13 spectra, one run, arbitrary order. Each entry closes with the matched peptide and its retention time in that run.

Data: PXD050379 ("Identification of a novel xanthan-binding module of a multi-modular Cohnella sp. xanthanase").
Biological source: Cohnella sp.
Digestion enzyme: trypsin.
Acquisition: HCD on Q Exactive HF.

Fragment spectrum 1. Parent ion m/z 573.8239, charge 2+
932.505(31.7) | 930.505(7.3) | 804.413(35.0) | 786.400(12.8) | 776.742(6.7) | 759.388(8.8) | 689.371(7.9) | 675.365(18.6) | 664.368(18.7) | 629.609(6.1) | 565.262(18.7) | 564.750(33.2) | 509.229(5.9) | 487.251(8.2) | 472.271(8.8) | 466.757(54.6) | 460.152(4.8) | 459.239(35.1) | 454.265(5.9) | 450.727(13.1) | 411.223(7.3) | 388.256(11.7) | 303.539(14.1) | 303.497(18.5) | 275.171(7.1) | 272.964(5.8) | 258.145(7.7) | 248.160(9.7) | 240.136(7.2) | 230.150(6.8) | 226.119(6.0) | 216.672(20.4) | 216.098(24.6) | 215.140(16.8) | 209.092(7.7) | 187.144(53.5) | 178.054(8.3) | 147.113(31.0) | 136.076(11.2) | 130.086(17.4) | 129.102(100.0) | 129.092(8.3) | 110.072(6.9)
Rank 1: TLKETADLQK
Assignment confidence: very high, 99%
Other possibilities: nothing close
Explained peaks: y1-H2O = 129.102 | y1-NH3 = 130.086 | y1 = 147.113 | a2 = 187.144 | b2 = 215.140 | y2-NH3 = 258.145 | y2 = 275.171 | y3 = 388.256 | b4-H2O = 454.265 | y8^2 = 466.757 | b4 = 472.271 | y6 = 675.365 | b7 = 759.388 | y7-H2O = 786.400 | y7 = 804.413 | y8 = 932.505
Elution time: 27.8 minutes

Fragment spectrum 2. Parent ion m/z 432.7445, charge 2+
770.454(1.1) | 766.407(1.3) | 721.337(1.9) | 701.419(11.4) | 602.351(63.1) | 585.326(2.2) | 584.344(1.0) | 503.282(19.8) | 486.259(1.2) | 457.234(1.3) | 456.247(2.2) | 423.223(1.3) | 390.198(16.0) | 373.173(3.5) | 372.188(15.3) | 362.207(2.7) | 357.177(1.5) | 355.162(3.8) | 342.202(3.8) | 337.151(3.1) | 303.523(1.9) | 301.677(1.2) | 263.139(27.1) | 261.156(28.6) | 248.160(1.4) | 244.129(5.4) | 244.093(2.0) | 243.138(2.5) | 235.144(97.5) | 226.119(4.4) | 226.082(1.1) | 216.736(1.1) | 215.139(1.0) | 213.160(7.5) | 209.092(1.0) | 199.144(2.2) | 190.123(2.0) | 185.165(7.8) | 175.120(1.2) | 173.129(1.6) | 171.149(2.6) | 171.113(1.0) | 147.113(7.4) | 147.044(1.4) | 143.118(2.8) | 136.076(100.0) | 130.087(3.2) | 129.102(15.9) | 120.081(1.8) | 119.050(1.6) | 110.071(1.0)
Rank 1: YVVIENK
Assignment confidence: very high, 99%
Other possibilities: nothing close
Explained peaks: y1-H2O = 129.102 | y1-NH3 = 130.087 | imm. Y = 136.076 | y1 = 147.113 | int VV-CO = 171.149 | int VI-CO = 185.165 | int VV = 199.144 | int VI = 213.160 | int EN-H2O = 226.082 | a2 = 235.144 | y4-H2O^2 = 243.138 | int EN = 244.093 | y2-NH3 = 244.129 | y2 = 261.156 | b2 = 263.139 | y5^2 = 301.677 | int VIE = 342.202 | int IEN = 357.177 | b3 = 362.207 | y3-H2O = 372.188 | y3-NH3 = 373.173 | y3 = 390.198 | int VIEN = 456.247 | y4-NH3 = 486.259 | y4 = 503.282 | y5-H2O = 584.344 | y5-NH3 = 585.326 | y5 = 602.351 | y6 = 701.419
Elution time: 32.8 minutes

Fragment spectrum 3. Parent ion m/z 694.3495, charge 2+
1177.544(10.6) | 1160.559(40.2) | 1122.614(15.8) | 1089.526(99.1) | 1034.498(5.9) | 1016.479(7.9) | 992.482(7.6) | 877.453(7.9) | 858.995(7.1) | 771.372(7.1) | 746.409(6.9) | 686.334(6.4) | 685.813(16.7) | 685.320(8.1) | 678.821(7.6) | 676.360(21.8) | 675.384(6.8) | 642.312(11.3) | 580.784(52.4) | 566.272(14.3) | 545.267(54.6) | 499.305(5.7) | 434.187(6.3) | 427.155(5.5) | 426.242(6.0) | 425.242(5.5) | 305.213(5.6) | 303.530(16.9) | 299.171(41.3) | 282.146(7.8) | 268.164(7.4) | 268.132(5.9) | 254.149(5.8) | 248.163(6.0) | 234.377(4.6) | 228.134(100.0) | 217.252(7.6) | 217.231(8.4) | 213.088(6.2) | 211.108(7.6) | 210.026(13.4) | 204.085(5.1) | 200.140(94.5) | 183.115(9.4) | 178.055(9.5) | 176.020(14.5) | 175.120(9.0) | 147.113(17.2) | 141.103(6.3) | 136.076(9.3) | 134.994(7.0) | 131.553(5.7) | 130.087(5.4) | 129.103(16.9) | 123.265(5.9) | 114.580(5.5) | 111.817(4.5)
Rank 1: NIAPDMALKDGDK
Assignment confidence: very high, 99%
Other possibilities: nothing close
Explained peaks: y1-H2O = 129.103 | y1-NH3 = 130.087 | y1 = 147.113 | a2 = 200.140 | b2-NH3 = 211.108 | int PD = 213.088 | b2 = 228.134 | b3-NH3 = 282.146 | b3 = 299.171 | y4 = 434.187 | y10^2 = 545.267 | y11^2 = 580.784 | y7 = 746.409 | y8 = 877.453 | y9 = 992.482 | y10 = 1089.526 | y11 = 1160.559
Elution time: 37.6 minutes

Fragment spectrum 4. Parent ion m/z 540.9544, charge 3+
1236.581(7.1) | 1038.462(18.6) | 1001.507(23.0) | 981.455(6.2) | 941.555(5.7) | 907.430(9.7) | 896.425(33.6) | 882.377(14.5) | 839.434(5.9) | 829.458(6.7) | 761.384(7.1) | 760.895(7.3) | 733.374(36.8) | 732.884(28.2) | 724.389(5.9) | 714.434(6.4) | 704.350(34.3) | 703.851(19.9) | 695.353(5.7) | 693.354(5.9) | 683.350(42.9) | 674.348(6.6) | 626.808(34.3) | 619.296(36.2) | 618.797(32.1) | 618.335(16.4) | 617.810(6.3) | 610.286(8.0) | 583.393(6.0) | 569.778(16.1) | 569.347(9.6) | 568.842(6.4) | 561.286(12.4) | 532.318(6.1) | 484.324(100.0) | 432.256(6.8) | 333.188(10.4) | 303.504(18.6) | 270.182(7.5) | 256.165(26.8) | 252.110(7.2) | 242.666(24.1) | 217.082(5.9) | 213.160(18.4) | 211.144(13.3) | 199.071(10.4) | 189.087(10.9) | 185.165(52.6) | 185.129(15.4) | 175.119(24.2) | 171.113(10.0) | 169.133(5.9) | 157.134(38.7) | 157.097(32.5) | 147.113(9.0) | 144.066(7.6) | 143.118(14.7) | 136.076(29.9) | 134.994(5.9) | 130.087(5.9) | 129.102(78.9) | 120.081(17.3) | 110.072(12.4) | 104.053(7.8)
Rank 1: GVVLGGHGDDMVPLVR
Assignment confidence: very high, 99%
Other possibilities: nothing close
Explained peaks: imm. M = 104.053 | imm. H = 110.072 | a2 = 129.102 | int LG-CO = 143.118 | b2 = 157.097 | int LG = 171.113 | y1 = 175.119 | int VL-CO = 185.165 | int PL = 211.144 | int VL = 213.160 | y4^2 = 242.666 | int GGH = 252.110 | b3 = 256.165 | int VLG = 270.182 | y4 = 484.324 | y5 = 583.393 | y12^2 = 626.808 | y13^2 = 683.350 | y6 = 714.434 | y14^2 = 732.884 | y7 = 829.458 | b10 = 907.430 | y9 = 1001.507 | b11 = 1038.462
Elution time: 49.4 minutes

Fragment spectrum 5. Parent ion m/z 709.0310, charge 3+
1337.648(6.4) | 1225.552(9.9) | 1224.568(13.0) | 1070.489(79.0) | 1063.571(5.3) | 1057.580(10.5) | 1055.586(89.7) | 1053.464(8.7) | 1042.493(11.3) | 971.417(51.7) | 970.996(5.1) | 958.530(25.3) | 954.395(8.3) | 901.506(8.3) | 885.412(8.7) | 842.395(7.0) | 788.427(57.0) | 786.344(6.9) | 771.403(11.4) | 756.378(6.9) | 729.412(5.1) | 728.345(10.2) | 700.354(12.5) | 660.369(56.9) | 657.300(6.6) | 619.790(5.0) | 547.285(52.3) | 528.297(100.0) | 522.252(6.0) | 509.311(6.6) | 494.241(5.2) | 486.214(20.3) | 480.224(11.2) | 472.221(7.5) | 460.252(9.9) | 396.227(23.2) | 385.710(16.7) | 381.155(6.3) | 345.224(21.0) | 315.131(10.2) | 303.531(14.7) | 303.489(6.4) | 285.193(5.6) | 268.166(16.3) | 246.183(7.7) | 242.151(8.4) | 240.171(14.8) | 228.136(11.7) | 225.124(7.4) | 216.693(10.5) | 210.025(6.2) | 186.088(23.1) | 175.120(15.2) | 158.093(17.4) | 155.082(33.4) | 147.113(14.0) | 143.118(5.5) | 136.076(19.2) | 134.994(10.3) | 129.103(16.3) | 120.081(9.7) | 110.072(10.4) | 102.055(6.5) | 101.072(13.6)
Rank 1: NAEYLHNEVPGIQLSDAVR
Assignment confidence: very high, 99%
Other possibilities: nothing close
Explained peaks: imm. Q = 101.072 | imm. E = 102.055 | imm. H = 110.072 | imm. Y = 136.076 | int PG = 155.082 | a2 = 158.093 | y1 = 175.120 | b2 = 186.088 | int IQ = 242.151 | int PGI = 268.166 | b3 = 315.131 | y3 = 345.224 | int HNE = 381.155 | y7-H2O^2 = 385.710 | int PGIQ = 396.227 | y4 = 460.252 | int HNEV = 480.224 | b8^2 = 486.214 | int PGIQL = 509.311 | y10^2 = 528.297 | y5 = 547.285 | y6 = 660.369 | b6 = 728.345 | y7-NH3 = 771.403 | y7 = 788.427 | y8 = 901.506 | b8-NH3 = 954.395 | y9 = 958.530 | b8 = 971.417 | a9 = 1042.493 | b9-NH3 = 1053.464 | y10 = 1055.586 | b9 = 1070.489 | b11 = 1224.568 | b12 = 1337.648
Elution time: 49.3 minutes

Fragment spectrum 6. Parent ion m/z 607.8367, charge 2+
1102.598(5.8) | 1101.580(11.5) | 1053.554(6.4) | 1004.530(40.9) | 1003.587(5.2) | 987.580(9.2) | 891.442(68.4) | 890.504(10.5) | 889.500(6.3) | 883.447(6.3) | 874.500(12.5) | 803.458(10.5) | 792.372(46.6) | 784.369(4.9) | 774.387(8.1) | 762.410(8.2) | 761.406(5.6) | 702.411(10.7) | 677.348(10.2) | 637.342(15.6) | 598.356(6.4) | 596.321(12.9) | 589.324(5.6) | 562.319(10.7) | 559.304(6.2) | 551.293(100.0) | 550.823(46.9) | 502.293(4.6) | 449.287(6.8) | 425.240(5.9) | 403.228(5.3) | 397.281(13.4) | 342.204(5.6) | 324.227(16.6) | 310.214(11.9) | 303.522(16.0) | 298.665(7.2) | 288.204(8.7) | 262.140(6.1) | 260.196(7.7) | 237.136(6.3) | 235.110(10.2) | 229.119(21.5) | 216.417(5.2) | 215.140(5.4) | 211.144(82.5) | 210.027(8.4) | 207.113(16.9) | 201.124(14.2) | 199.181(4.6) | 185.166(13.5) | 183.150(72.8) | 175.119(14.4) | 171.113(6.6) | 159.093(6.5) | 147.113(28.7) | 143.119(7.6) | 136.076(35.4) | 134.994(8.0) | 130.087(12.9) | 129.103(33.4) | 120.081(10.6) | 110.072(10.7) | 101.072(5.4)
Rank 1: LPLVDDSNTLK
Assignment confidence: very high, 99%
Other possibilities: nothing close
Explained peaks: y1-H2O = 129.103 | y1-NH3 = 130.087 | y1 = 147.113 | a2 = 183.150 | b2 = 211.144 | int TL = 215.140 | y2 = 260.196 | int PLV = 310.214 | b3 = 324.227 | int PLVD = 425.240 | y10^2 = 551.293 | y5 = 562.319 | y6 = 677.348 | y7 = 792.372 | y8 = 891.442 | y9 = 1004.530 | y10 = 1101.580
Elution time: 46.5 minutes

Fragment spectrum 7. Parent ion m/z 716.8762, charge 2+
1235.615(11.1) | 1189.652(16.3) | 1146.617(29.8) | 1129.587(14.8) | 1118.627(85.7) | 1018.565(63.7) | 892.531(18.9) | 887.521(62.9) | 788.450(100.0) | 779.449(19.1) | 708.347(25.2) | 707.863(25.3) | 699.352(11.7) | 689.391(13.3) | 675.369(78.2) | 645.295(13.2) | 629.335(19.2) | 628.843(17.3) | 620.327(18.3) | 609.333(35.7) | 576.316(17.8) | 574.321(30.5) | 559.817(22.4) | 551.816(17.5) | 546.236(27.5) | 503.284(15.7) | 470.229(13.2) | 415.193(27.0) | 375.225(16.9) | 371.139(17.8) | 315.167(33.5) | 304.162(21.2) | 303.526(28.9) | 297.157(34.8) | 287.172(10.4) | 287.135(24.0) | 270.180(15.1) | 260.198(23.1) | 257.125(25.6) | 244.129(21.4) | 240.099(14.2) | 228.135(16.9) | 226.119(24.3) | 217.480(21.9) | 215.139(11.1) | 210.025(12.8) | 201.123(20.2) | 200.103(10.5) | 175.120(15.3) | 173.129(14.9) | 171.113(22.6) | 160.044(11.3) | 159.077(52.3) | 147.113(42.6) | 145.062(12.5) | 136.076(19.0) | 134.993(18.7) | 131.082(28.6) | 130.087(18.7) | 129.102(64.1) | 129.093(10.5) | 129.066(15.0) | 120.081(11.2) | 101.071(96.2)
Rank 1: SAQQMVLTAQDLK
Assignment confidence: very high, 99%
Other possibilities: nothing close
Explained peaks: imm. Q = 101.071 | y1-H2O = 129.102 | y1-NH3 = 130.087 | a2 = 131.082 | y1 = 147.113 | b2 = 159.077 | int AQ = 200.103 | int LT = 215.139 | int QQ = 257.125 | y2 = 260.198 | b3 = 287.135 | y3 = 375.225 | b4 = 415.193 | y4 = 503.284 | b5 = 546.236 | y5 = 574.321 | y11-H2O^2 = 628.843 | y11-NH3^2 = 629.335 | y6 = 675.369 | y7 = 788.450 | y8 = 887.521 | y9 = 1018.565 | y10-NH3 = 1129.587 | y10 = 1146.617
Likely interfering peptide: DKAPEIGLATVYR (2+, m/z 716.90): y1 = 175.120 | b2 = 244.129 | b3 = 315.167 | y5 = 609.333 | y8 = 892.531 | y10 = 1118.627 | y11 = 1189.652
Elution time: 46.4 minutes

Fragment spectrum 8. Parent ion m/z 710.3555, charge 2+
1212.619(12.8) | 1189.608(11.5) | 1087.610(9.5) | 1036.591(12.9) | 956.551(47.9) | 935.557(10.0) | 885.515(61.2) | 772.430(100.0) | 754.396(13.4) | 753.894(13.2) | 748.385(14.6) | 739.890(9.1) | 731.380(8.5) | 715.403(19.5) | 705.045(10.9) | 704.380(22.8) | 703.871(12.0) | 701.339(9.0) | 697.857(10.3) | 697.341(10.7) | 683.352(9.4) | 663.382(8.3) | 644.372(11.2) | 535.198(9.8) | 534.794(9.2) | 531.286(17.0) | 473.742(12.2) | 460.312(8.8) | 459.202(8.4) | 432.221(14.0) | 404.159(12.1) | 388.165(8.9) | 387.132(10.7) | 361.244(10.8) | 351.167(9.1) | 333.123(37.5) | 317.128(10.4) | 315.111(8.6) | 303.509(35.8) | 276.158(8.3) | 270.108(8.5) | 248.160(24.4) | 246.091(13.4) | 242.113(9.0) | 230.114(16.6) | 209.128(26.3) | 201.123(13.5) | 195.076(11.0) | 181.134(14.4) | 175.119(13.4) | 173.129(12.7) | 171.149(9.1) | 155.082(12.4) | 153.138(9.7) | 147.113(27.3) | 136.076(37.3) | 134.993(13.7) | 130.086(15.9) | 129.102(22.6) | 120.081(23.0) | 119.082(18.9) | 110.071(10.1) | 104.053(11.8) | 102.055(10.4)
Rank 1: MSNMALGALVQER
Assignment confidence: high, 90%
Other possibilities: nothing close
Explained peaks: imm. E = 102.055 | imm. M = 104.053 | y1 = 175.119 | b3-H2O = 315.111 | int NMA = 317.128 | b3 = 333.123 | int SNMA = 404.159 | y3 = 432.221 | y4 = 531.286 | b5 = 535.198 | y5 = 644.372 | y6 = 715.403 | y7 = 772.430 | y8 = 885.515 | y9 = 956.551 | y10 = 1087.610
Elution time: 51.5 minutes

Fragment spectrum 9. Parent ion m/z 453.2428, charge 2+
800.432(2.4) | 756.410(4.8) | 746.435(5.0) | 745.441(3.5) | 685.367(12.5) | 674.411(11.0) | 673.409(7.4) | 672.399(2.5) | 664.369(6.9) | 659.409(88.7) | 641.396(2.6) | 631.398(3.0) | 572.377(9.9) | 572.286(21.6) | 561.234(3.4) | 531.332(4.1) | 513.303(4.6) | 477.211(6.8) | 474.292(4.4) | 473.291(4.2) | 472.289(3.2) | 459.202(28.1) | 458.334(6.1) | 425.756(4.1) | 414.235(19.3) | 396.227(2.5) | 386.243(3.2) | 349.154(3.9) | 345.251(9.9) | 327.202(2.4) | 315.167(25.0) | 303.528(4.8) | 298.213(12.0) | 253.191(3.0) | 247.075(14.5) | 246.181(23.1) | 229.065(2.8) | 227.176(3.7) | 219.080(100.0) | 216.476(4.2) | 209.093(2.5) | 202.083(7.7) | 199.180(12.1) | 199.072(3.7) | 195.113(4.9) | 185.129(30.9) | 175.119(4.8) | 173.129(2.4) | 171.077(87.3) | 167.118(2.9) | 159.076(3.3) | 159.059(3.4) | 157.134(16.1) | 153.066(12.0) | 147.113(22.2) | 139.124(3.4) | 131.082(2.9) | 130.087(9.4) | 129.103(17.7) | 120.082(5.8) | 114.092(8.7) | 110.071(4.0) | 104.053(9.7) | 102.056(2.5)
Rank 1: DMSNLVVK
Assignment confidence: very high, 99%
Other possibilities: nothing close
Explained peaks: imm. M = 104.053 | y1-H2O = 129.103 | y1-NH3 = 130.087 | y1 = 147.113 | a2 = 219.080 | b2-H2O = 229.065 | y2 = 246.181 | b2 = 247.075 | int SNL = 315.167 | int NLV = 327.202 | y3 = 345.251 | int SNLV = 414.235 | y4 = 458.334 | b5 = 561.234 | y5 = 572.377 | y6-H2O = 641.396 | y6 = 659.409
Elution time: 42.3 minutes

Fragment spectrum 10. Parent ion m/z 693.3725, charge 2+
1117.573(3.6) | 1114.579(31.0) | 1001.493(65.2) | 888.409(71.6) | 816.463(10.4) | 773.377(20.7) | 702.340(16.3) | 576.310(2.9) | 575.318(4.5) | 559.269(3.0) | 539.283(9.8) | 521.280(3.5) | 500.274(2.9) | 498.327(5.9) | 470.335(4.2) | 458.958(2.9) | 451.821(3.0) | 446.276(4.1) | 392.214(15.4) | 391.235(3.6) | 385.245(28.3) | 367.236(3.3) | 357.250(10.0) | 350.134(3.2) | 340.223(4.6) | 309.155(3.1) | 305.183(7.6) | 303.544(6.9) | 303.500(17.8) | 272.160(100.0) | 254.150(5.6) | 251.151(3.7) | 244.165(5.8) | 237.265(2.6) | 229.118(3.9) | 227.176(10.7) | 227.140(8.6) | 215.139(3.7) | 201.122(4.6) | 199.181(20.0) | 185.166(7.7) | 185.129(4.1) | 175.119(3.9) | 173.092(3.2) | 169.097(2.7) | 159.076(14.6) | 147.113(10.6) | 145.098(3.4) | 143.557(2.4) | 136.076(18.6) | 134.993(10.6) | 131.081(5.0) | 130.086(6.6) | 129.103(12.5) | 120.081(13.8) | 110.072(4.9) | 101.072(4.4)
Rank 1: TGLLIDAYFSGTK
Assignment confidence: very high, 99%
Other possibilities: nothing close
Explained peaks: imm. F = 120.081 | y1-H2O = 129.103 | y1-NH3 = 130.086 | a2 = 131.081 | imm. Y = 136.076 | y1 = 147.113 | b2 = 159.076 | int LL-CO = 199.181 | int ID-CO = 201.122 | int LL = 227.176 | int ID = 229.118 | a3 = 244.165 | b3-H2O = 254.150 | b3 = 272.160 | y3 = 305.183 | int DAY = 350.134 | a4 = 357.250 | b4-H2O = 367.236 | b4 = 385.245 | y4 = 392.214 | a5 = 470.335 | b5 = 498.327 | y5 = 539.283 | y6 = 702.340 | y7 = 773.377 | y8 = 888.409 | y9 = 1001.493 | y10 = 1114.579
Elution time: 57.6 minutes

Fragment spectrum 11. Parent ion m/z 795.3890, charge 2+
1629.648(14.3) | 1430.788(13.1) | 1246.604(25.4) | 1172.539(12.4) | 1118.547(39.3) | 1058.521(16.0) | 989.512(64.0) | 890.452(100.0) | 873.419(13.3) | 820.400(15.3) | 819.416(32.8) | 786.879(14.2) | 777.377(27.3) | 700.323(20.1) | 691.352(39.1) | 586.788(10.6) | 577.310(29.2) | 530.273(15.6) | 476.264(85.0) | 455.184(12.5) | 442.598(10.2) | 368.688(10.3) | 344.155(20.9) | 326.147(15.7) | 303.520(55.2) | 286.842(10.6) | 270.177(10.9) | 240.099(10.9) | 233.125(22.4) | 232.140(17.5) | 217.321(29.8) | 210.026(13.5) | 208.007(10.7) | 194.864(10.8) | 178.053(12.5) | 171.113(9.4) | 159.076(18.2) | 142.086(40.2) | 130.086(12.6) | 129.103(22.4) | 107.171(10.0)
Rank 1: GTGQQEVAQNTPFGR
Assignment confidence: very high, 99%
Other possibilities: nothing close
Explained peaks: b2 = 159.076 | int VA = 171.113 | y2 = 232.140 | b4-H2O = 326.147 | b4 = 344.155 | b5-NH3 = 455.184 | y4 = 476.264 | y5 = 577.310 | y6 = 691.352 | b7 = 700.323 | precursor-NH3^2 = 786.879 | y7 = 819.416 | y8-NH3 = 873.419 | y8 = 890.452 | y9 = 989.512 | y10 = 1118.547 | y11 = 1246.604
Elution time: 38.2 minutes

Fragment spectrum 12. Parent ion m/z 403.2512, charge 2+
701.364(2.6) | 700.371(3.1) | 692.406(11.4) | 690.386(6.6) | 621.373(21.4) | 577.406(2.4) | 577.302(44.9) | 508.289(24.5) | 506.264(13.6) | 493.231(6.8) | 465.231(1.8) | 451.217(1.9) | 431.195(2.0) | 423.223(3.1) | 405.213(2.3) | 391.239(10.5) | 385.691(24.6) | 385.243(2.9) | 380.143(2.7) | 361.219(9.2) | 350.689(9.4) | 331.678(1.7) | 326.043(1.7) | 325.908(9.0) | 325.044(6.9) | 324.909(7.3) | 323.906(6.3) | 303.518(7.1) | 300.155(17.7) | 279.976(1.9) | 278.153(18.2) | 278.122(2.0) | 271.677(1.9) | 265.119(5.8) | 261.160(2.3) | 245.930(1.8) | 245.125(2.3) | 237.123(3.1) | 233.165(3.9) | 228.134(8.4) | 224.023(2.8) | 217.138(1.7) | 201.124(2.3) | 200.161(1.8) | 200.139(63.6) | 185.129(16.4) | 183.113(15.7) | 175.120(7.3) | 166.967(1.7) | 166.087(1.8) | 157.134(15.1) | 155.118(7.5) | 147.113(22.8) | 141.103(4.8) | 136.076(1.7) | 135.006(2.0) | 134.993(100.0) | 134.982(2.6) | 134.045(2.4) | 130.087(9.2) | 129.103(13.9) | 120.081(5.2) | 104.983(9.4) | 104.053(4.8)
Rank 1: LAIFVSR
Assignment confidence: very high, 98%
Other possibilities: nothing close
Explained peaks: imm. F = 120.081 | a2 = 157.134 | y1 = 175.120 | b2 = 185.129 | y2-NH3 = 245.125 | y3 = 361.219 | y4 = 508.289 | y5 = 621.373 | y6 = 692.406
Elution time: 47.6 minutes

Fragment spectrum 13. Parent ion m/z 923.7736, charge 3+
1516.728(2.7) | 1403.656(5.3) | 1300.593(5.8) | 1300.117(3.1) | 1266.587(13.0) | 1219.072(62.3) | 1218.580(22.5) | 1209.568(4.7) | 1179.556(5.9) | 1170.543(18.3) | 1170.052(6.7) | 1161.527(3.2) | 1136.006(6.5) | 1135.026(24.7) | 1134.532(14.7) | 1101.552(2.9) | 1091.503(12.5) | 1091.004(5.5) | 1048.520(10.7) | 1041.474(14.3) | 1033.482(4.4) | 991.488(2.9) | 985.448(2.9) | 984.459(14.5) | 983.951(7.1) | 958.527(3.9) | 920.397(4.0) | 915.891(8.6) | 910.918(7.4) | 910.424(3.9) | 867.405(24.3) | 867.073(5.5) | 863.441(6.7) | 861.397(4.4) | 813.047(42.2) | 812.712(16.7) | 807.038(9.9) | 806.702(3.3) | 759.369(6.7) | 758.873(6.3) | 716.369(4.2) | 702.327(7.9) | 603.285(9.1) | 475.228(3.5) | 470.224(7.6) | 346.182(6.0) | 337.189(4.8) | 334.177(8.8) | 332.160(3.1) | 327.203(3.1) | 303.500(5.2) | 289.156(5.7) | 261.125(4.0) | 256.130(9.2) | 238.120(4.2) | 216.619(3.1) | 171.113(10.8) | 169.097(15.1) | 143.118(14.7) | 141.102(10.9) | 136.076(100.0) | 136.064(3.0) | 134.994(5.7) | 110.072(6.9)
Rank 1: GIYPASVDFSTDLHSMGQFIQEGNR
Assignment confidence: very high, 99%
Other possibilities: nothing close
Explained peaks: imm. H = 110.072 | imm. Y = 136.076 | int PA-CO = 141.102 | a2 = 143.118 | int PA = 169.097 | b2 = 171.113 | y4^2 = 238.120 | int PAS = 256.130 | int YP = 261.125 | int YPA = 332.160 | b3 = 334.177 | y3 = 346.182 | int PASVD = 470.224 | y4 = 475.228 | y5 = 603.285 | y12^2 = 702.327 | y6 = 716.369 | y13^2 = 758.873 | y13^2 13C = 759.369 | y22^3 = 812.712 | y22^3 13C = 813.047 | b16^2 = 861.397 | y7 = 863.441 | y23^3 = 867.073 | y16^2 = 910.424 | y17^2 = 983.951 | y17^2 13C = 984.459 | y8 = 991.488 | y18^2 = 1041.474 | y9 = 1048.520 | y19^2 = 1091.004 | y19^2 13C = 1091.503 | y20^2 = 1134.532 | y20^2 13C = 1135.026 | y10-H2O = 1161.527 | y21^2 = 1170.052 | y10 = 1179.556 | y22-H2O^2 = 1209.568 | y22^2 = 1218.580 | y22^2 13C = 1219.072 | y11 = 1266.587 | y23^2 = 1300.117 | y12 = 1403.656 | y13 = 1516.728
Elution time: 59.5 minutes